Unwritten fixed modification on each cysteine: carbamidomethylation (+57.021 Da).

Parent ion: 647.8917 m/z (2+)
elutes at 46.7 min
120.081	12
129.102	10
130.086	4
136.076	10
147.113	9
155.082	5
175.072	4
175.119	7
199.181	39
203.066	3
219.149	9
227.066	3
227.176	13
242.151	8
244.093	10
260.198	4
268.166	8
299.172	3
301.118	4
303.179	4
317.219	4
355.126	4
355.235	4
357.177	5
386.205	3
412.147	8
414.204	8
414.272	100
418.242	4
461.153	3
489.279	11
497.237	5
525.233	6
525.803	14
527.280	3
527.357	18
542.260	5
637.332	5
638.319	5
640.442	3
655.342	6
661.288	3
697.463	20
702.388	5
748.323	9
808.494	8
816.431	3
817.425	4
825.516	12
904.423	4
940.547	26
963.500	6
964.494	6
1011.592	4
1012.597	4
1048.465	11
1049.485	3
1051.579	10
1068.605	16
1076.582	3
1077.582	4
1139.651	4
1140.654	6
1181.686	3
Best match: ILQDQGIIPGIK - medium, 80%; LLQDQGIIPGIK - very low, 15%
Annotation under the best match:
y1 147.113
y2 260.198
y3 317.219
y4 414.272
y5 527.357
y6 640.442
y7 697.463
y8 825.516
y9 940.547
y10 1068.605
y11 1181.686
b2 227.176
b3 355.235
b6 655.342
y1-H2O 129.102
y1-NH3 130.086
y8-NH3 808.494
y10-NH3 1051.579
y10-H2O 2+ 525.803
b6-H2O 637.332
b6-NH3 638.319
a2 199.181
int(PG) 155.082
int(LQ) 242.151
int(QD) 244.093
int(IPG) 268.166
int(QGI) 299.172
int(LQD) 357.177

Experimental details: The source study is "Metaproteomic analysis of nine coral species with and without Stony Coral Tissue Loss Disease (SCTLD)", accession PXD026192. Sample conditions: organism: Pseudodiploria clivosa; material: coral nubbin (tissue with skeleton). Peptides were generated by digestion with trypsin. For these measurements the instrument was Orbitrap Fusion Lumos.